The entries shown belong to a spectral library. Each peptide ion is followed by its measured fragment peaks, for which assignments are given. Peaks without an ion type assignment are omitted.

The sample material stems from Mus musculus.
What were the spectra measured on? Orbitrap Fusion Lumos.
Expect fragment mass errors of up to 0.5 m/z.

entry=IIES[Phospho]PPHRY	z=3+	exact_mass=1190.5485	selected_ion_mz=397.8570
#m/z (Th)	I(rel)	ion
136.09	150	imm Y
199.16	272	a2
227.17	72	b2
286.58	168	y4++
321.25	114	y2-NH3
335.33	214	y5++
338.21	187	y2
369.93	438	y6-H3PO4++
475.25	270	y3
476.28	81	y3 13C
555.30	68	y4-NH3
572.32	999	y4
573.30	314	y4 13C
669.38	285	y5
670.39	106	y5 13C
738.39	89	y6-H3PO4
867.44	169	y7-H3PO4
868.44	70	y7-H3PO4 13C
//
Probability correct: 99%